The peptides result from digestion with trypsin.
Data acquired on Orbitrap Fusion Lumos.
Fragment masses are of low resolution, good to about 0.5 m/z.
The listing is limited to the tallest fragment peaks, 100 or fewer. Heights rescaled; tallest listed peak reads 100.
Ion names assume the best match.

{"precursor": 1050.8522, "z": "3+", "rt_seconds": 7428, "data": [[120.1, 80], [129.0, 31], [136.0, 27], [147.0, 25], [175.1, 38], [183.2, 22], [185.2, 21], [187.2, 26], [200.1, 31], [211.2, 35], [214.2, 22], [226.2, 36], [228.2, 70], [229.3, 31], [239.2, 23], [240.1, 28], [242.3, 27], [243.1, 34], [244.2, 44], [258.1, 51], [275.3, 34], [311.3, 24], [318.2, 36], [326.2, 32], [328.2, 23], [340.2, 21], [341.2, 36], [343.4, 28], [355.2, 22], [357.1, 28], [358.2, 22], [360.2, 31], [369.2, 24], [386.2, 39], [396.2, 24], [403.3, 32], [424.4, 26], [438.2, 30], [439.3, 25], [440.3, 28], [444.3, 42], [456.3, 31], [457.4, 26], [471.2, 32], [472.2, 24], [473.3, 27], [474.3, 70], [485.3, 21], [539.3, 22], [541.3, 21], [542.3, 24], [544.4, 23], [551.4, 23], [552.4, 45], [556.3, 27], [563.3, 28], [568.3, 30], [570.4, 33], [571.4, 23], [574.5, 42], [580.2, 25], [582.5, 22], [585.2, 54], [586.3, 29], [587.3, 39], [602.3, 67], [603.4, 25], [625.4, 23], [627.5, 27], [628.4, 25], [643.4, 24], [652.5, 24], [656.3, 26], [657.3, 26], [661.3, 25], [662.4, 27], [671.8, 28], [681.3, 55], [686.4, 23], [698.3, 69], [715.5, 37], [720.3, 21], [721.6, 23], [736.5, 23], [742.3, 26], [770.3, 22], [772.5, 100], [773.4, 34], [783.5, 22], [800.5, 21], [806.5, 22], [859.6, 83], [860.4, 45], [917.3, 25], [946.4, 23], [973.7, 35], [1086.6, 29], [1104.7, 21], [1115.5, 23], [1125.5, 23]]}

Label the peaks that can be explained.
120.1 = imm F, 147.0 = y_1, 200.1 = a_2, 211.2 = b_2-NH3, 228.2 = b_2, 275.3 = y_2, 341.2 = b_3, 403.3 = y_3, 438.2 = b_4-H2O, 456.3 = b_4, 474.3 = y_4, 542.3 = a_5, 570.4 = b_5, 602.3 = y_5, 603.4 = y_5 iso1, 715.5 = y_6, 772.5 = y_7, 773.4 = y_7 iso1, 859.6 = y_8, 860.4 = y_8 iso1, 1086.6 = y_10

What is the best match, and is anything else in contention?
* VQLDNQPIDFTSFMADLENLSGLQAQQK | confident, 99%

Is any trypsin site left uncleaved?
None present.

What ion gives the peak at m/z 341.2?
The ion at m/z 341.2 is b_3, corresponding to the first 3 residues (VQL), charge 1+.

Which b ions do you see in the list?
b2, b3, b4 and b5.